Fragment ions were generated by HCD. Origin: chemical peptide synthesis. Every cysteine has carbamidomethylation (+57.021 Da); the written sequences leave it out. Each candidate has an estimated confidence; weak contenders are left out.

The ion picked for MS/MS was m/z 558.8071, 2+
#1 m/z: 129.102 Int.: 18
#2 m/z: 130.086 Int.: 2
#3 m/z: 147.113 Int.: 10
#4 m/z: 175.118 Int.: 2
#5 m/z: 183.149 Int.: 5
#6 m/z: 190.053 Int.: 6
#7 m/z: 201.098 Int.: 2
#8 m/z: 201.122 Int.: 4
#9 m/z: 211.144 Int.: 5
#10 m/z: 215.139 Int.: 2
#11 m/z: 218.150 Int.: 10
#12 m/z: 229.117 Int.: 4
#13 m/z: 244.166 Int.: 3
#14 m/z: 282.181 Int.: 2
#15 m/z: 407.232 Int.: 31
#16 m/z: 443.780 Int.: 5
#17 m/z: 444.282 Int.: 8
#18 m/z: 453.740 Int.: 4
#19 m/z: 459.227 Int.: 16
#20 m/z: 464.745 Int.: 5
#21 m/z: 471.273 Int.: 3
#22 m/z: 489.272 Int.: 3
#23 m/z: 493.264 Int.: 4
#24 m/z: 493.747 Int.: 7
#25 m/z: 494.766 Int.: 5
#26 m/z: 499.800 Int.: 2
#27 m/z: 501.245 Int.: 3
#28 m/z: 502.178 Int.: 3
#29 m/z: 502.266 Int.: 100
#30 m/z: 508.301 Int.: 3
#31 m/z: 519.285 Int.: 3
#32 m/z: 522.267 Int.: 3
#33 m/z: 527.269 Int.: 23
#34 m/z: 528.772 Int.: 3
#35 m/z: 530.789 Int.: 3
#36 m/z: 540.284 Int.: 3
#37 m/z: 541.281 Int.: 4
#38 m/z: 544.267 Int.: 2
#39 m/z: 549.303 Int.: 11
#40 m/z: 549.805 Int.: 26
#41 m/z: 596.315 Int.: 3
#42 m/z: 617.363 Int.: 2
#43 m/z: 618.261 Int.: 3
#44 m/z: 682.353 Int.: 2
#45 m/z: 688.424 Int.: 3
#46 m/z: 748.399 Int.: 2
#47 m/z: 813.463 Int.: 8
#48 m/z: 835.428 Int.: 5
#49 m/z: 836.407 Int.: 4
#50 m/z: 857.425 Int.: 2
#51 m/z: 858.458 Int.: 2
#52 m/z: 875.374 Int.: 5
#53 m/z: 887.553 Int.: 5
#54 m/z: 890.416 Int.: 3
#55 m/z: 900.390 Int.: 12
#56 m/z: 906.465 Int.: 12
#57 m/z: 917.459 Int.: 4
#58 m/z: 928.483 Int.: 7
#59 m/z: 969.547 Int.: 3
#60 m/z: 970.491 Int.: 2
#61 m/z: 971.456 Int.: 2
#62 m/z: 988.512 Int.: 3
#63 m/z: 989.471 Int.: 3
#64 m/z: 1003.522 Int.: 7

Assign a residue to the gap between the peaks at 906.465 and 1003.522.
They sit 97.057 apart, and that matches proline (P) (residue mass 97.053).

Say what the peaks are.
| m/z | ion |
|---|---|
| 147.11 | y1 |
| 489.27 | y4 |
| 617.36 | y5 |
| 748.40 | y6 |
| 835.43 | y7 |
| 906.47 | y8 |
| 453.74 | y8++ |
| 1003.52 | y9 |
| 502.27 | y9++ |
| 211.14 | b2 |
| 282.18 | b3 |
| 970.49 | b9 |
| 129.10 | y1-H2O |
| 130.09 | y1-NH3 |
| 493.26 | y9-H2O++ |
| 493.75 | y9-NH3++ |
| 183.15 | a2 |
| 549.81 | p-H2O++ |
| 201.12 | internal-EV-CO |
| 229.12 | internal-EV |

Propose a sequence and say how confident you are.
1. IPASMKEVNK: confident

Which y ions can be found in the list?
y1, y4, y5, y6, y7, y8 and y9.

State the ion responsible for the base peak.
That peak, m/z 502.266, is y9++: the last 9 residues (PASMKEVNK), charge 2+.

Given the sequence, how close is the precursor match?
Since the calculated m/z is 558.8077, the error works out to -1.1 ppm.